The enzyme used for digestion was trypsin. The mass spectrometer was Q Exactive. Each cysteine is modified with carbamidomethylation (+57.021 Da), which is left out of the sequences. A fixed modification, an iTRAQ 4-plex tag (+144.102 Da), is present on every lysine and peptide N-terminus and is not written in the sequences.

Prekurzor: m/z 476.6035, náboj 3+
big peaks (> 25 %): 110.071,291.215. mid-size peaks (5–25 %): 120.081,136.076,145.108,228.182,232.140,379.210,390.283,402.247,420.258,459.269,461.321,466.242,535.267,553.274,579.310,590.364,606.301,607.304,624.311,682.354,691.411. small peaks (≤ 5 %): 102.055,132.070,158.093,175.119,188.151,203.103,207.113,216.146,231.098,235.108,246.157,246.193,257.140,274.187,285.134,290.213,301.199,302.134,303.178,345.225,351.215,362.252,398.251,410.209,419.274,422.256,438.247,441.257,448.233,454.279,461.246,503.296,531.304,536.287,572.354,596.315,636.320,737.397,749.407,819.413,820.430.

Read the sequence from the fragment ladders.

For precursor m/z 476.6035 and charge 3+: neutral mass 1426.789 Da.

y-ion series, C-terminus onward, starting at 19.018 (water plus a proton):
y1 291.215: +272.197 = K(+144.10)
y2 390.283: +99.068 = V
y3 461.321: +71.038 = A
y4 590.364: +129.043 = E
y5 691.411: +101.047 = T
From the last y ion to the whole peptide (MH+): 736.38 = a gap, left open

b ions in order from the N-terminus, measured from a proton (1.007):
b1 216.146: +215.139 = A with the terminal +144.10
b2 303.178: +87.032 = S
b3 466.242: +163.064 = Y
b4 553.274: +87.032 = S
b5 624.311: +71.037 = A
b6 737.397: +113.086 = L/I

ASYSAITEAVK, calculated mass 1426.791 Da, is the peptide that was matched. These steps cannot tell L from I.

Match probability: 99%
Fragment annotation:
  291.215 y1
  390.283 y2
  461.321 y3
  590.364 y4
  691.411 y5
  216.146 b1
  303.178 b2
  466.242 b3
  553.274 b4
  624.311 b5
  737.397 b6
  274.187 y1-NH3
  572.354 y4-H2O
  448.233 b3-H2O
  535.267 b4-H2O
  606.301 b5-H2O
  820.430 b7-H2O
  188.151 a1
  438.247 a3
  596.315 a5
  203.103 int(TE-CO)
  231.098 int(TE)
  302.134 int(TEA)
  102.055 E immonium
  136.076 Y immonium
  145.108 intact tag